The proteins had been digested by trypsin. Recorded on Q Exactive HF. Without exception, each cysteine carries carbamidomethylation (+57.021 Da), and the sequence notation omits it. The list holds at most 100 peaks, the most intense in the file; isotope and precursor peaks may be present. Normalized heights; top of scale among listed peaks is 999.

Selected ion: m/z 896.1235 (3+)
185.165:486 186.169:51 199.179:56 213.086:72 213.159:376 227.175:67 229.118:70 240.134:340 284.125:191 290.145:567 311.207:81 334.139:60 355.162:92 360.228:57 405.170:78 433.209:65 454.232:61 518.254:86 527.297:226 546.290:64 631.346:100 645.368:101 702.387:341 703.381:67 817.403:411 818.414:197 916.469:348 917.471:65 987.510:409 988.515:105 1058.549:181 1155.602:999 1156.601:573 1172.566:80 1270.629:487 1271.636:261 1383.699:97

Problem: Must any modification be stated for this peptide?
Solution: None to report.

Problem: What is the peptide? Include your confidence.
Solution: IVFADVEEDTALIDPAAVDALIDDR, 99%

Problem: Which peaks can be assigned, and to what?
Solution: a2 = 185.17 | a2 iso1 = 186.17 | int. LI-28 = 199.18 | int. DP = 213.09 | b2 = 213.16 | int. LI = 227.18 | int. VE = 229.12 | int. PAA = 240.13 | int. DPA = 284.13 | y2 = 290.15 | int. FAD = 334.14 | int. DPAA = 355.16 | b3 = 360.23 | y3 = 405.17 | int. VFAD = 433.21 | int. PAAVD = 454.23 | y4 = 518.25 | b5 = 546.29 | y5 = 631.35 | b6 = 645.37 | y6 = 702.39 | y7 = 817.40 | y7 iso1 = 818.41 | y8 = 916.47 | y8 iso1 = 917.47 | y9 = 987.51 | y9 iso1 = 988.52 | y10 = 1058.55 | y11 = 1155.60 | y11 iso1 = 1156.60 | b11-18 = 1172.57 | y12 = 1270.63 | y12 iso1 = 1271.64 | y13 = 1383.70